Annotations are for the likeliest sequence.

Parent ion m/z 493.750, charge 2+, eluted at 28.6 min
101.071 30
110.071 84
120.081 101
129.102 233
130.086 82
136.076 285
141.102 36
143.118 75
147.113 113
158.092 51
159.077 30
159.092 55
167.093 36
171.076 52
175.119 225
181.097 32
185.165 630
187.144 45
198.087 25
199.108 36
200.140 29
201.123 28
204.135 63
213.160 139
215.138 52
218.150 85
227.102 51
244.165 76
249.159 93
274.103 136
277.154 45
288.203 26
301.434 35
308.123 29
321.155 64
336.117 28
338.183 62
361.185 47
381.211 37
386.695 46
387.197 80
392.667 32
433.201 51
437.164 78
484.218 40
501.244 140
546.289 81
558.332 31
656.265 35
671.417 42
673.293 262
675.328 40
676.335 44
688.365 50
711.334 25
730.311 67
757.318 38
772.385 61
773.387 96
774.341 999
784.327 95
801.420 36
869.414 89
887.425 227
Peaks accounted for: 175.12 y1, 338.18 y2, 501.24 y3, 673.29 y4, 774.34 y5, 887.43 y6, 213.16 b2, 158.09 y1-NH3, 321.16 y2-NH3, 484.22 y3-NH3, 656.27 y4-NH3, 757.32 y5-NH3, 869.41 y6-H2O, 185.17 a2, 187.14 LT-CO internal, 215.14 LT internal, 274.10 TD(+57.02) internal, 308.12 D(+57.02)Y-CO internal, 336.12 D(+57.02)Y internal, 437.16 TD(+57.02)Y internal, 136.08 Y immonium
Shortlist:
1. VLTD(+57.02)YYR | strong, 90%
Monoisotopic mass: 985.4869 Da
Matched intensity: 59%
Bonds covered: 6 of 6
Organism: Equus caballus

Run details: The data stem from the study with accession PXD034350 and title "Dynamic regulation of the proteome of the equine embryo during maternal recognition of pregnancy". Organism(s): Equus caballus. Experimental condition: material: embryo (conceptus). Digestion enzyme: trypsin. Data were collected with HCD fragmentation on Q Exactive HF.